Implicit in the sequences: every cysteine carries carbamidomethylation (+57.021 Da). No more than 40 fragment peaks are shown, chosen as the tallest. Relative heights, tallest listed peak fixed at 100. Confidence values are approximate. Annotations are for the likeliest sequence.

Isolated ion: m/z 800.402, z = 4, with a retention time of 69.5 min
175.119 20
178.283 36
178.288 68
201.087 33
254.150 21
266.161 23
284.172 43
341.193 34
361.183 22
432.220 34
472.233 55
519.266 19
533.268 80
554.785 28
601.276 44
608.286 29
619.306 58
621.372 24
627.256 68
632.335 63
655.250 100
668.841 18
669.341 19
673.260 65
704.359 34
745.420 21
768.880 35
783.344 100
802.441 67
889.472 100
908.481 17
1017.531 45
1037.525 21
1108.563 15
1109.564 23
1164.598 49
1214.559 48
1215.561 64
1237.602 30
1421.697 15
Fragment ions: y1 (175.12) | y3 (361.18) | y4 (432.22) | y5 (533.27) | y6 (632.34) | y7 (745.42) | y8 (802.44) | y9 (889.47) | y10 (1017.53) | y11 (1164.60) | y13 (1421.70) | b2 (266.16) | b5 (621.37) | b8 (908.48) | b9 (1037.53) | b9^2+ (519.27) | b10 (1108.56) | b10^2+ (554.79) | b11 (1237.60) | b11^2+ (619.31) | b12^2+ (668.84) | b13^2+ (704.36) | b14^2+ (768.88) | int(EA) (201.09) | b12^2+ isotope (669.34)
Candidate: KHEIISEAEAEVAEIQEQFQSGLVTAGER 0.99
Modifications: none
Elemental formula: C137H220N38O50
Cleavages seen: 20 of 28
Observed mass: 3197.579 Da

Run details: The analysed material came from Escherichia coli. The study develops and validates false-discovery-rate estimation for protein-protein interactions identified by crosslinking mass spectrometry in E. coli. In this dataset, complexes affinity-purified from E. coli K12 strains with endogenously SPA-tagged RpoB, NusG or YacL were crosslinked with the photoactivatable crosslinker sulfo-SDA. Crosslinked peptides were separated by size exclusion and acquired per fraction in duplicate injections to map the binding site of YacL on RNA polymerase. Recorded for this sample: run type: fraction series; strain: K12; material: affinity pull-down eluate from cell lysate; genotype: SPA-tagged nusG; treatment: anti-FLAG pull-down, bait NusG; extract: sulfo-SDA crosslinked tryptic peptides, peptide size exclusion fraction; fraction: SEC fraction 06. The enzyme used for digestion was trypsin. Which instrument? Orbitrap Fusion Lumos.